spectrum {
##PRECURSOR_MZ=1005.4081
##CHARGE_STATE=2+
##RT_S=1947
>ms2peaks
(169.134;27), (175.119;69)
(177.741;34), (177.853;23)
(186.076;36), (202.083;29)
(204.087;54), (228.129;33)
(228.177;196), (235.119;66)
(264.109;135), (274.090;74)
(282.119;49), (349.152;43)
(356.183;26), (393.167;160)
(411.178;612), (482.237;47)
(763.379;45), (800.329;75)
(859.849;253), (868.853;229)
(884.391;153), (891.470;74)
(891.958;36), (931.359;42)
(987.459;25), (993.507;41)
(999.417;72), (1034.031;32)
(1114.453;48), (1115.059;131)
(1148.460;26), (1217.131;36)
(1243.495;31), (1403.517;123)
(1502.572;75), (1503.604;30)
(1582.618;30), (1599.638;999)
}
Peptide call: SWHPVC(cam)EDDWSESYGR
How sure: 0.99
Elemental formula: C87H116N24O30S
Theoretical neutral mass: 2008.8010 Da
Precursor error: +0.3 ppm
Matched intensity: 70%
Backbone bonds with an ion: 10 of 15
Source protein: Transmembrane serine protease 2 (TMPRSS2, A0A9L0T1K7)
Residues: 167-182
Protein's organism: Equus caballus
Neutral mass: 2008.802 Da
Order not fixed by the main ion series: S1-W2, W10-E12, S13-G15
Assigned peaks:
  175.119 y1
  482.237 y4
  884.391 y7
  999.417 y8
  1114.453 y9
  1243.495 y10
  1403.517 y11
  1502.572 y12
  1599.638 y13
  800.329 y13++
  868.853 y14++
  411.178 b3
  1582.618 y13-NH3
  859.849 y14-H2O++
  393.167 b3-H2O
  235.119 int. HP

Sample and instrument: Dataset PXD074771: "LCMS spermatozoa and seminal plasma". The origin of the sample is Equus caballus. Sample conditions: material: spermatozoa (semen pellet). The proteins were cleaved with trypsin. Which instrument and fragmentation? Q Exactive HF and HCD.